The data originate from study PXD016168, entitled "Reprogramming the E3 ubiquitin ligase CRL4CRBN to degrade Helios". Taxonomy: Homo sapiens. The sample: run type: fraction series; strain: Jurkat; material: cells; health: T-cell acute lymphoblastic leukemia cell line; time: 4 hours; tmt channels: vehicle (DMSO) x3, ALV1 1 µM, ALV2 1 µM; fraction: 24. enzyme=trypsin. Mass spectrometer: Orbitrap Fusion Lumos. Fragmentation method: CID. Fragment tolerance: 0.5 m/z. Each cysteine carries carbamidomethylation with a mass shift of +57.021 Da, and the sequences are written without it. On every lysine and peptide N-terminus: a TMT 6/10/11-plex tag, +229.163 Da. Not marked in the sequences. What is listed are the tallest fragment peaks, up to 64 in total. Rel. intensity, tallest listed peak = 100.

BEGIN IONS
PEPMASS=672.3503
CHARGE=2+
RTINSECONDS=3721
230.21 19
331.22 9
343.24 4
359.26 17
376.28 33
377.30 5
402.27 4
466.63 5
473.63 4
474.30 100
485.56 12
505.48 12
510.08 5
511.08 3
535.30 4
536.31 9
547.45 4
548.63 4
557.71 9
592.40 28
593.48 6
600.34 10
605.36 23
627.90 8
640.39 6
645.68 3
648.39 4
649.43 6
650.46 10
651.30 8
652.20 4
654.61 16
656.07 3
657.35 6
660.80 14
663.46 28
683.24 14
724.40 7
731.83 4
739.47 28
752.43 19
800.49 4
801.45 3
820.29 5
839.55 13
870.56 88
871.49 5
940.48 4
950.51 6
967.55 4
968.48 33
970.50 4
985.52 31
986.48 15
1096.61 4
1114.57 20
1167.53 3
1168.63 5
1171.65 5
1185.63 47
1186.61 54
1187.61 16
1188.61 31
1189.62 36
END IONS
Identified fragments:
376.28: y_1 +K
505.48: y_2 +E
592.40: y_3 +S
739.47: y_4 +F
870.56: y_5 +M
985.52: y_6 +D
359.26: b_1 +E
474.30: b_2 +D
605.36: b_3 +M
752.43: b_4 +F
839.55: b_5 +S
968.48: b_6 +E
967.55: y_6-H2O
950.51: b_6-H2O
331.22: a_1
724.40: a_4
940.48: a_6
663.46: prec-H2O²⁺
377.30: y_1 isotope
593.48: y_3 isotope
871.49: y_5 isotope
986.48: y_6 isotope
Proposed peptides:
- EDMFSEK 0.99
Formula: C53[13C]8H96N10[15N]2O19S
Calculated monoisotopic mass: 1342.6844 Da
Precursor mass error: +1.2 ppm
From protein: Transmembrane protein 131-like (TMEM131L, A2VDJ0)
Position in protein: 1175-1181
Taxon: Homo sapiens
Precursor neutral mass: 1342.686 Da